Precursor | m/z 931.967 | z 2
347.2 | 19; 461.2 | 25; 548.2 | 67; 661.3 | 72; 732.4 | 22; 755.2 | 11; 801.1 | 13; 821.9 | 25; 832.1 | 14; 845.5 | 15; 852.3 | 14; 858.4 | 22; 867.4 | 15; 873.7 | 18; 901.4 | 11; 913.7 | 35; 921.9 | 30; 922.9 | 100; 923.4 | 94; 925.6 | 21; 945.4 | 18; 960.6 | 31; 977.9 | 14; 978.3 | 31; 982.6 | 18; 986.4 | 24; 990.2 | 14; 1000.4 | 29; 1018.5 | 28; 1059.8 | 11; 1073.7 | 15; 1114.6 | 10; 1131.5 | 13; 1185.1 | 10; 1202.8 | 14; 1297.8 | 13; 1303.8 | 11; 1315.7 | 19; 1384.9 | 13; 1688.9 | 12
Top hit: LSNTTGSELDLALSNTAR
Estimated probability: 0.99
Chemical formula: C76H131N23O31
Theoretical neutral mass: 1861.9381 Da
Matched intensity: 54%
Backbone bonds with an ion: 9 of 17
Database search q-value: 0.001
Taxon: Desulfobacula toluolica
Observed mass: 1861.919 Da
Order not fixed by the main ion series: L1-S2, N3-E8, A12-L13, T16-A17
Fragment ions: 347.2 y3; 461.2 y4; 548.2 y5; 732.4 y7; 845.5 y8; 960.6 y9; 1073.7 y10; 832.1 y16++; 1018.5 b10; 1131.5 b11; 1315.7 b13; 1688.9 b17; 1000.4 b10-H2O; 1114.6 b11-NH3; 1297.8 b13-H2O; 1384.9 b14-H2O; 661.3 b7 or y6; 1202.8 y11 or b12; 922.9 precursor-H2O++

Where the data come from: The origin of the sample is Desulfobacula toluolica Tol2. Sample details: strain: Tol2; material: cells. Enzyme: trypsin. Spectra from Bruker Daltonics amaZon series. MS2 resolution: low (0.5 m/z tolerance).